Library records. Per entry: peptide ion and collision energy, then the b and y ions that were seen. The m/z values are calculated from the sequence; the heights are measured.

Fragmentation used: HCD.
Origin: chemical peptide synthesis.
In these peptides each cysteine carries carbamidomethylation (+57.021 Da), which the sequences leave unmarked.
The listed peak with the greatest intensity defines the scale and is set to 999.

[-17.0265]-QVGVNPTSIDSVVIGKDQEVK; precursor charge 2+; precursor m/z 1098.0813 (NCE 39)
147.113 <360>[y1] 211.108 <250>[b2] 246.181 <290>[y2] 268.129 <999>[b3] 367.198 <799>[b4] 375.224 <100>[y3]
481.241 <470>[b5] 503.282 <250>[y4] 578.293 <70>[b6] 618.309 <420>[y5] 679.341 <70>[b7] 746.404 <200>[y6]
803.426 <829>[y7] 916.510 <430>[y8] 1015.578 <330>[y9] 1114.647 <60>[y10] 1201.679 <120>[y11] 1316.706 <120>[y12]
1516.822 <40>[y14] 1714.922 <40>[y16]

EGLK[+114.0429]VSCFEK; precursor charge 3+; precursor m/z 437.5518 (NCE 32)
147.113 <200>[y1] 187.071 <50>[b2] 276.155 <210>[y2] 292.131 <30>[y4^2] 300.155 <10>[b3] 335.647 <40>[y5^2]
423.224 <400>[y3] 506.250 <50>[y7^2] 542.293 <40>[b4] 562.792 <20>[y8^2] 583.254 <440>[y4] 641.362 <10>[b5]
670.286 <999>[y5] 728.394 <20>[b6] 769.355 <260>[y6]

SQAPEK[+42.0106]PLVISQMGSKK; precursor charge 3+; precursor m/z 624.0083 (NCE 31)
147.113 <80>[y1] 216.098 <999>[b2] 275.208 <20>[y2] 287.135 <340>[b3] 342.172 <10>[b6^2] 383.200 <30>[y7^2]
390.698 <20>[b7^2] 419.261 <60>[y4] 439.742 <20>[y8^2] 550.302 <80>[y5] 594.344 <100>[y11^2] 678.360 <70>[y6]
679.397 <220>[y12^2] 683.336 <70>[b6] 743.919 <30>[y13^2] 765.392 <300>[y7] 792.445 <869>[y14^2] 827.963 <549>[y15^2]
878.476 <300>[y8] 977.545 <150>[y9] 1090.629 <30>[y10] 1187.682 <639>[y11]

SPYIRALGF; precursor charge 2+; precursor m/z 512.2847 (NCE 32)
166.086 <210>[y1] 185.092 <210>[b2] 223.108 <180>[y2] 309.174 <20>[b5^2] 336.192 <10>[y3] 344.692 <30>[b6^2]
348.155 <70>[b3] 401.235 <10>[b7^2] 420.242 <20>[y7^2] 461.239 <10>[b4] 468.769 <420>[y8^2] 563.330 <250>[y5]
676.414 <509>[y6] 688.378 <70>[b6] 801.462 <120>[b7] 839.477 <999>[y7] 858.483 <100>[b8] 936.530 <90>[y8]

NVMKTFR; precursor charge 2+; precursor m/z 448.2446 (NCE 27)
175.119 <40>[y1] 214.119 <300>[b2] 276.169 <10>[y4^2] 322.187 <30>[y2] 341.689 <140>[y5^2] 345.159 <40>[b3]
391.223 <140>[y6^2] 423.235 <200>[y3] 551.330 <320>[y4] 682.370 <999>[y5] 781.439 <30>[y6]